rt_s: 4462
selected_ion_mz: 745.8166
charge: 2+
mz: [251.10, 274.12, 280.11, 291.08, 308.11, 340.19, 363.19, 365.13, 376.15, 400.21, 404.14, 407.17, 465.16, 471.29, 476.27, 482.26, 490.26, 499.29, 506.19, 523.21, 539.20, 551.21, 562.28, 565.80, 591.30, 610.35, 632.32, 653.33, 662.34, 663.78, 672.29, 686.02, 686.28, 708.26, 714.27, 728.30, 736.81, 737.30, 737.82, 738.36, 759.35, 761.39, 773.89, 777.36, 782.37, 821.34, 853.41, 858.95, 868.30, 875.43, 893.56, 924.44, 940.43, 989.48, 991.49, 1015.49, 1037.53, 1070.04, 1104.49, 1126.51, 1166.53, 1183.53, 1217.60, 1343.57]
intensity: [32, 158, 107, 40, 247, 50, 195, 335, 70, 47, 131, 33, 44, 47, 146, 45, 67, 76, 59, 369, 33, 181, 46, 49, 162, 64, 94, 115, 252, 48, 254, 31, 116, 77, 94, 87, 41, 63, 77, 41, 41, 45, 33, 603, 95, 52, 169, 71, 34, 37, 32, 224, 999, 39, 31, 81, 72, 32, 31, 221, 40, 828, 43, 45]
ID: FC(cam)GWYDADLSEK
Assignment confidence: confident
PTMs: carbamidomethylation on C2; Monoisotopic mass: 1489.6184 Da; Precursor error: +0.2 ppm; Intensity explained: 68%; Observed mass: 1489.619 Da; Peptide ends: one end was not made by the enzyme
Annotation: 363.19 -> y3, 476.27 -> y4, 591.30 -> y5, 662.34 -> y6, 777.36 -> y7, 940.43 -> y8, 1126.51 -> y9, 1183.53 -> y10, 1343.57 -> y11, 672.29 -> y11 2+, 308.11 -> b2, 365.13 -> b3, 551.21 -> b4, 714.27 -> b5, 759.35 -> y7-H2O, 663.78 -> y11-NH3 2+, 280.11 -> a2, 523.21 -> a4, 686.28 -> a5, 736.81 -> precursor-H2O 2+, 737.30 -> precursor-NH3 2+, 404.14 -> int C(cam)GW, 407.17 -> int GWY, 465.16 -> int YDAD

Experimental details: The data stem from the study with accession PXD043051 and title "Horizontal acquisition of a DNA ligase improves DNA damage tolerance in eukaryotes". The sample comes from Adineta vaga. Sample conditions: material: whole animal soluble protein extract. Proteins were digested with trypsin. Analysis was carried out on timsTOF Pro.